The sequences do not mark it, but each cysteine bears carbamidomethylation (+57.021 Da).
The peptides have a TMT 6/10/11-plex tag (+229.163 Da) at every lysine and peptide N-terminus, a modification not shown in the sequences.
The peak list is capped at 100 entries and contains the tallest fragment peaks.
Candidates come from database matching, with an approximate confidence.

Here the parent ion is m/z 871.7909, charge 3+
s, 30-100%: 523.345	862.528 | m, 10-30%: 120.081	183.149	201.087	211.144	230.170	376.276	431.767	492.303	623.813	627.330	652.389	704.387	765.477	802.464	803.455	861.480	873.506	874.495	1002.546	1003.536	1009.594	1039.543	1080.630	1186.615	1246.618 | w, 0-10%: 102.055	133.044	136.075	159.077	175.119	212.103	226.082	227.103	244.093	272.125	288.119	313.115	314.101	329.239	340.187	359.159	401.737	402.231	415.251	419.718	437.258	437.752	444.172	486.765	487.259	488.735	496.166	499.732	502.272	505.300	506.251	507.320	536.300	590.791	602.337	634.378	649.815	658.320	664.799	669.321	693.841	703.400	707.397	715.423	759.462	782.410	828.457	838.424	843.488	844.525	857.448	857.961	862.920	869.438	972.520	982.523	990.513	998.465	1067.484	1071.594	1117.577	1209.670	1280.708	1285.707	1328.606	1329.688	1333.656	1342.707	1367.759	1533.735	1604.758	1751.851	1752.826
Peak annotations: 376.276 -> y1 +K | 523.345 -> y2 +F | 652.389 -> y3 +E | 765.477 -> y4 +L | 862.528 -> y5 +P | 431.767 -> y5^2+ | 1009.594 -> y6 +F | 505.300 -> y6^2+ | 1080.630 -> y7 +A | 1209.670 -> y8 +E | 1280.708 -> y9 +A | 1367.759 -> y10 +S | 329.239 -> b1 +V | 492.303 -> b2 +Y | 704.387 -> b4 +PN(+0.98) | 803.455 -> b5 +V | 874.495 -> b6 +A | 1003.536 -> b7 +E | 1117.577 -> b8 +N | 1246.618 -> b9 +E | 1333.656 -> b10 +S | 1533.735 -> b12 +AE | 1604.758 -> b13 +A | 1751.851 -> b14 +F | 634.378 -> y3-18 | 844.525 -> y5-18 | 159.077 -> SA internal | 183.149 -> PL-28 internal | 201.087 -> AE internal | 211.144 -> PL internal | 226.082 -> EN-18 internal | 244.093 -> EN internal | 272.125 -> AEA internal | 288.119 -> ESA internal | 340.187 -> PLE internal | 359.159 -> SAEA internal | 444.172 -> AENE internal | 487.259 -> FPLE internal | 102.055 -> Imm-E | 120.081 -> Imm-F | 136.075 -> Imm-Y | 230.170 -> whole tag
Best candidate: VYPN(+0.98)VAENESAEAFPLEFK
How sure: very likely, 90%
Modifications: deamidation on N4
Precursor mass error: +3.6 ppm
Intensity explained: 62%
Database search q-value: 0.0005
Neutral mass: 2612.351 Da
Order taken from the database: P3-N4

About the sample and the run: Organism(s): Rattus norvegicus. Recorded for this sample: material: adenohypophysis; multiplexed conditions: negative control and GnRH (gonadorelin) treated. Proteolysis: trypsin. The measurements used Q Exactive HF as the mass spectrometer and HCD for fragmentation.